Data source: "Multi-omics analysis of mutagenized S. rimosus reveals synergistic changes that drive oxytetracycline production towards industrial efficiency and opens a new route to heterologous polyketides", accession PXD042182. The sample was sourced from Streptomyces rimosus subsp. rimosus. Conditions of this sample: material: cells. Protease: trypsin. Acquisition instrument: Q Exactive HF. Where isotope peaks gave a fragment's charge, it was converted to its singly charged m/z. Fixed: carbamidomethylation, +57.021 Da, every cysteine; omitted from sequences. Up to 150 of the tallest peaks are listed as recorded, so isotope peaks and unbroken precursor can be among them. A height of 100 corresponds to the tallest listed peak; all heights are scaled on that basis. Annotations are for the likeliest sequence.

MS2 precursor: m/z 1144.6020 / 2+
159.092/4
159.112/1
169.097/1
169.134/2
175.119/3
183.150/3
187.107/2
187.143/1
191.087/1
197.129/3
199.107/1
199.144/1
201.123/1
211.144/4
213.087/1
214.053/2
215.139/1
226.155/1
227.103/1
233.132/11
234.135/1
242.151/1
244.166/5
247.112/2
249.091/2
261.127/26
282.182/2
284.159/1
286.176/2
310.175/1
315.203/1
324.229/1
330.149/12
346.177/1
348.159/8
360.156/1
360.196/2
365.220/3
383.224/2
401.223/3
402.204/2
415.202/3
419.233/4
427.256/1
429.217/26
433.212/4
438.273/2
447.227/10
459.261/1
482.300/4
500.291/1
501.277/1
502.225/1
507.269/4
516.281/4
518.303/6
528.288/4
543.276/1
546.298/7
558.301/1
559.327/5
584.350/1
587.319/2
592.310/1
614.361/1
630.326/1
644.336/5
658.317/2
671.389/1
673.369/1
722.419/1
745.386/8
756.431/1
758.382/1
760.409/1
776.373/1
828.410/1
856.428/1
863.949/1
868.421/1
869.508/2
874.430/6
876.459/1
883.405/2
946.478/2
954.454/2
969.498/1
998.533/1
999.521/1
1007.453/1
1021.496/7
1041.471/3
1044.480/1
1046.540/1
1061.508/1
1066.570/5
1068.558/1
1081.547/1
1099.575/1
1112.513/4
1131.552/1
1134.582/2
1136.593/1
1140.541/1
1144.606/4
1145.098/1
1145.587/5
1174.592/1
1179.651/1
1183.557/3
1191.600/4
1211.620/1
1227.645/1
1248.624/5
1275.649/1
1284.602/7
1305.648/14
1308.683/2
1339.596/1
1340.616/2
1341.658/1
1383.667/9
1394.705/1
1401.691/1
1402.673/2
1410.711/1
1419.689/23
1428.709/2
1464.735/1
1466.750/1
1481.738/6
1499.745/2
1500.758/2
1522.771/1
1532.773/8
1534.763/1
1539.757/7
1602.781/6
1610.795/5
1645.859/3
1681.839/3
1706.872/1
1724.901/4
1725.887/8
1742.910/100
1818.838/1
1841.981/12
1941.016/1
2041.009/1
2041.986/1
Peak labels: internal SV-CO = 159.112, internal AP = 169.097, internal PL-CO = 183.150, internal SV = 187.107, b2-CH4SO = 197.129, internal VV = 199.144, internal LS = 201.123, internal PL = 211.144, y2-H2O = 226.155, a2 = 233.132, a2 13C = 234.135, y2 = 244.166, b2 = 261.127, b3-CH4SO = 284.159, internal SVV = 286.176, y3 = 315.203, internal PLI = 324.229, b3-H2O = 330.149, b3 = 348.159, a4 = 419.233, b4-H2O = 429.217, internal PLIN = 438.273, b4 = 447.227, y5 = 459.261, b5-CH4SO = 482.300, y6 = 516.281, a5 = 518.303, b5-H2O = 528.288, b5 = 546.298, y7 = 587.319, y8 = 644.336, y9 = 745.386, b7 = 756.431, y17-NH3 2+ = 758.382, y10 = 874.430, y11 = 1021.496, y12 = 1134.582, parent 2+ = 1144.606, parent 2+ 13C = 1145.098, y13 = 1191.600, y14 = 1248.624, y15 = 1305.648, y16-H2O = 1401.691, y16-NH3 = 1402.673, y16 = 1419.689, y17 = 1532.773, y18 = 1645.859, y19-H2O = 1724.901, y19-NH3 = 1725.887, y19 = 1742.910, y20 = 1841.981
Peptide candidates:
1) M(ox)LSVVPLINGGGLFETGAGGSAPK, almost certain, 99%
Molecular formula: C101H166N26O32S; Calculated mass: 2287.1882 Da; Error: +0.5 ppm; Backbone bonds with an ion: 20 of 23; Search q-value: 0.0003; Protein: Isocitrate dehydrogenase [NADP] (icd2, A0ABY3ZAJ5); Protein positions: 563-586; Organism: Streptomyces rimosus; Measured neutral mass: 2287.189 Da